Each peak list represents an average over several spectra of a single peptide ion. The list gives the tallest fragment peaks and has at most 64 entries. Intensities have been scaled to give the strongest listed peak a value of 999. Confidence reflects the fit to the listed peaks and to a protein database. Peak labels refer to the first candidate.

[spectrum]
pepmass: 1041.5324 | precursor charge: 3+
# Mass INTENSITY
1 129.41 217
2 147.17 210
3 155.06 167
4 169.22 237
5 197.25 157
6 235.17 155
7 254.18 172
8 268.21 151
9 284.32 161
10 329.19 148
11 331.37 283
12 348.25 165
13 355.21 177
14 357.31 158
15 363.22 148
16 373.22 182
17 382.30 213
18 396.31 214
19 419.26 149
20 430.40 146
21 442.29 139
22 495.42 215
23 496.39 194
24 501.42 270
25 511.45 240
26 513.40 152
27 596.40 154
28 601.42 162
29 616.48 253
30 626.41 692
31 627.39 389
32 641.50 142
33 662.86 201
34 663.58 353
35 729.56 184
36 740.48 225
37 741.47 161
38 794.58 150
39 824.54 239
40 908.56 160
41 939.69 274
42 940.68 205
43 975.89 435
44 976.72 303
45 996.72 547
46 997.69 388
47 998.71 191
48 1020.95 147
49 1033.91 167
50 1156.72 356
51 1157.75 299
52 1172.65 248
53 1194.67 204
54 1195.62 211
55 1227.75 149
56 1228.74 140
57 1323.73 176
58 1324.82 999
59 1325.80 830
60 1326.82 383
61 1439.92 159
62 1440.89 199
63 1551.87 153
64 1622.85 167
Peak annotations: 147.17 (y1); 331.37 (y3); 430.40 (y4); 501.42 (y5); 616.48 (y6); 729.56 (y7); 939.69 (y9); 996.72 (y10); 1156.72 (y11); 1227.75 (y12); 1324.82 (y13); 662.86 (y13++); 1439.92 (y14); 975.89 (y19++); 442.29 (b5); 513.40 (b6); 641.50 (b7); 740.48 (b8); 1551.87 (y15-NH3); 824.54 (b9-NH3 or y8-H2O); 940.68 (y9 13C); 997.69 (y10 13C); 1157.75 (y11 13C); 1228.74 (y12 13C); 1325.80 (y13 13C)
Peptide: ASSPVAQVTFANPGVQEDPAC(+57.02)GPLLDAVAIK (confident)
Modifications: carbamidomethylation on C21
Chemical formula: C137H220N36O45S
Calculated mass: 3121.5754 Da
Cleavages seen: 17 of 30
Order not fixed by the main ion series: A1-V5, T9-N12, P13-E17, P23-L24, A29-I30

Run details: The biological material was derived from Zea mays. Method used for fragmentation: HCD. Fragment tolerance: 0.5 m/z.